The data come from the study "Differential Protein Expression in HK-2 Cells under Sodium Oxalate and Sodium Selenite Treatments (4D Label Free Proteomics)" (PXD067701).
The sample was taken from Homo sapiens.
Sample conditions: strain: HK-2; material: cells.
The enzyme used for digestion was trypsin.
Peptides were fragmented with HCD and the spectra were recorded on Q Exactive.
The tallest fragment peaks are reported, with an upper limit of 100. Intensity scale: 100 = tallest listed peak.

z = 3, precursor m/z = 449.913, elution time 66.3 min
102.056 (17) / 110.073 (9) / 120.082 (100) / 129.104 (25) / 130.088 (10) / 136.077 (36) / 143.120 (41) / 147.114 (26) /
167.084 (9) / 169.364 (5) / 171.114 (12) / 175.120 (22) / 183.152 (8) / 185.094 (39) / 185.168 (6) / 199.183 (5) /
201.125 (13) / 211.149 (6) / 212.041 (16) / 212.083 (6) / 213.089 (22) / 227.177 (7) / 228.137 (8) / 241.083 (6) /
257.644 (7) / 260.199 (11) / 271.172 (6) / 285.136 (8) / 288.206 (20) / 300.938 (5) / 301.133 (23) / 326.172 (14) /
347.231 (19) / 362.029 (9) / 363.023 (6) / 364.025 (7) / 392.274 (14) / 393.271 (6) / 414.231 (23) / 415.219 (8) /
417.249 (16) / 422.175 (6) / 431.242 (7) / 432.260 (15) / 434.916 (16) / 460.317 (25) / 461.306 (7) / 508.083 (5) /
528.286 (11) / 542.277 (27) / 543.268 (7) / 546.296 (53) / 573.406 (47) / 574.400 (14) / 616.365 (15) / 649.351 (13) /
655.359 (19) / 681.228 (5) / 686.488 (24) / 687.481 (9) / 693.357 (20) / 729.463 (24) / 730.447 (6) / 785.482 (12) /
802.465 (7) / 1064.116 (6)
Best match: YHLQLFEELR
Match probability: 0.99
Mods: none
Calculated monoisotopic mass: 1346.6983 Da
Matched intensity: 36%
Bond coverage: 7 of 9
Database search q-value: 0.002
Protein: Pyruvate kinase PKM (PKM, P14618)
Measured neutral mass: 1346.717 Da
Peptide ends: one end was not made by the enzyme
Peaks accounted for: y1+ = 175.120 | y2+ = 288.206 | y3+ = 417.249 | y4+ = 546.296 | y5+ = 693.357 | b2+ = 301.133 | b4+ = 542.277 | b5+ = 655.359 | y2-NH3+ = 271.172 | y4-H2O+ = 528.286 | immonium E = 102.056 | immonium H = 110.073 | immonium F = 120.082 | immonium Y = 136.077